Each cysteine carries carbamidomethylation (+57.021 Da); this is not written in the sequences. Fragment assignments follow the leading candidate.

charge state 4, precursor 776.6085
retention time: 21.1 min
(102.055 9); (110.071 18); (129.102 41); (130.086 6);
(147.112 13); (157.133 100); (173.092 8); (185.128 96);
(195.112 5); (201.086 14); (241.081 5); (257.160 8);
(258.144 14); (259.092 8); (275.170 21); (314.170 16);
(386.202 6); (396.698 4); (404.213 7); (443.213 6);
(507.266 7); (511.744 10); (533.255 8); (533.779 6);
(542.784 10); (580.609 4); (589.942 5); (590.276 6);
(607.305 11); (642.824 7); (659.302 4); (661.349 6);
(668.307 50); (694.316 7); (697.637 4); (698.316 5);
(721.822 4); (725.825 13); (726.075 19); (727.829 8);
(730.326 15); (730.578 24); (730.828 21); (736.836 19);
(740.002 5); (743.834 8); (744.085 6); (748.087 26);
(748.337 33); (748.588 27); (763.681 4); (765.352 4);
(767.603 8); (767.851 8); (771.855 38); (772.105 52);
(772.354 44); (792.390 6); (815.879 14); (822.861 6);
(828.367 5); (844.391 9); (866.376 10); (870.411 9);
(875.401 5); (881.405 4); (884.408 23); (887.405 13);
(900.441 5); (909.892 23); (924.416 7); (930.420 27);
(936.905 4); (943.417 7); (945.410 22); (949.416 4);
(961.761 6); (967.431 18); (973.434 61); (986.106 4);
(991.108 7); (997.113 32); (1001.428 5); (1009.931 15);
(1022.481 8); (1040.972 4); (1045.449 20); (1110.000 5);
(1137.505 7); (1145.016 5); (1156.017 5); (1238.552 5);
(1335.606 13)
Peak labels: imm(E) (102.055); imm(H) (110.071); y1-18 (129.102); y1-17 (130.086); y1 (147.112); a2 (157.133); int AE-28 (173.092); b2 (185.128); int AE (201.086); int EE-18 (241.081); y2-18 (257.160); y2-17 (258.144); int EE (259.092); y2 (275.170); b3 (314.170); y3-18 (386.202); y6^2+ (396.698); y3 (404.213); b4 (443.213); b9^2+ (507.266); y8^2+ (511.744); y4 (533.255); b10-18^2+ (533.779); b10^2+ (542.784); b17^3+ (589.942); b17^3+ iso1 (590.276); b11^2+ (607.305); b12^2+ (642.824); y11-18^2+ (659.302); y5 (661.349); y11^2+ (668.307); b20^3+ (694.316); y12-18^2+ (727.829); y26^4+ (730.326); y26^4+ iso1 (730.578); y26^4+ iso2 (730.828); y12^2+ (736.836); y20^3+ (740.002); y27^4+ (748.087); y27^4+ iso1 (748.337); y27^4+ iso2 (748.588); y21^3+ (763.681); prec-18^4+ (771.855); prec-17^4+ (772.105); prec-17^4+ iso1 (772.354); y6 (792.390); b16^2+ (815.879); y14^2+ (822.861); y23^3+ (844.391); y15^2+ (866.376); b17-18^2+ (875.401); b17^2+ (884.408); y24^3+ (887.405); y16^2+ (909.892); b18-17^2+ (924.416); y25^3+ (930.420); y17-17^2+ (936.905); b26^3+ (943.417); y17^2+ (945.410); y26^3+ (973.434); b27^3+ (986.106); y27^3+ (997.113); y18^2+ (1009.931); y8 (1022.481); b20^2+ (1040.972); y19^2+ (1045.449); y9 (1137.505); y21^2+ (1145.016); b22^2+ (1156.017); y10 (1238.552); y11 (1335.606)
Potential peptides:
  LAEEENKAKAEASSGDHPTDTEMKEEQK via the M+1 peak, fairly high
Monoisotopic mass: 3101.4095 Da
Share of listed intensity explained: 89%
Organism: Homo sapiens
Neutral mass: 3102.405 Da (M+1 peak)
Residues the ladder does not order: N6-K7, G15-D16, T21-E22

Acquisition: The sample is from Homo sapiens. Sample conditions: method: strong cation exchange fractionation; extract: strong cation exchange peptide fraction; fraction: SCX fraction 4. Protease used: trypsin. How were the ions fragmented? By HCD.